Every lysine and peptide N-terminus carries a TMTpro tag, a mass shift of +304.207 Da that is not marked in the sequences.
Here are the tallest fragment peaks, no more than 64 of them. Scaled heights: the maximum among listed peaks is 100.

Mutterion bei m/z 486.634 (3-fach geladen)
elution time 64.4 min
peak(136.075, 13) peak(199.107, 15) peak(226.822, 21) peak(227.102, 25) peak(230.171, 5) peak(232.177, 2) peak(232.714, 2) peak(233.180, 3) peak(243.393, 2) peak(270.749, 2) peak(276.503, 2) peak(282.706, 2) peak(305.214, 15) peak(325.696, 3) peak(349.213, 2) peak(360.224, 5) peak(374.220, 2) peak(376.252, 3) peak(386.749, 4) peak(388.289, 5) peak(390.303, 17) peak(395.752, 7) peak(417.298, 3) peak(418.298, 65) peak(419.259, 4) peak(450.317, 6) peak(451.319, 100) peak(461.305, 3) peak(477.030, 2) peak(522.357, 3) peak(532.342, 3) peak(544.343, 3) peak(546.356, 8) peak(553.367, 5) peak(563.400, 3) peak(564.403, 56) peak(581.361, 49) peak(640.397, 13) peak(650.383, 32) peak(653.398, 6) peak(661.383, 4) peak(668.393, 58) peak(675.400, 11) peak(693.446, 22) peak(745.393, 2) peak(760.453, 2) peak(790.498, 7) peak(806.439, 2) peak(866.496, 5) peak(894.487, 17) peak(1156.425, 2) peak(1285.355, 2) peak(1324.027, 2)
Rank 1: IYSPELK 0.99
Mods: only the fixed ones | Molecular formula: C56[13C]14H114N10[15N]4O18 | Monoisotopic mass: 1456.8787 Da | Matched intensity: 81% | Backbone bonds with an ion: 6 of 6 | Source protein: histidine kinase (pilS, Q6MMW1) | Residues: 275-281 | Taxon: Bdellovibrio bacteriovorus
Marked peaks:
* 136.075 = immonium Y
* 199.107 = PE-CO internal
* 227.102 = PE internal
* 282.706 = y2^2
* 305.214 = intact tag
* 386.749 = y4-H2O^2
* 390.303 = a1
* 395.752 = y4^2
* 418.298 = b1
* 451.319 = y1
* 553.367 = a2
* 564.403 = y2
* 581.361 = b2
* 640.397 = a3
* 650.383 = b3-H2O
* 668.393 = b3
* 693.446 = y3
* 790.498 = y4
* 866.496 = a5
* 894.487 = b5

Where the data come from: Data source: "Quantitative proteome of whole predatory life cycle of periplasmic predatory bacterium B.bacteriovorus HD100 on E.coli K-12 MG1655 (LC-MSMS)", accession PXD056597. The sample comes from Bdellovibrio bacteriovorus HD100. The sample: strain: HD100 and K-12 MG1655; material: cell pellet; genotype: wild type; medium: Ca/HEPES buffer. Digestion: trypsin. These spectra were measured on Orbitrap Fusion Lumos.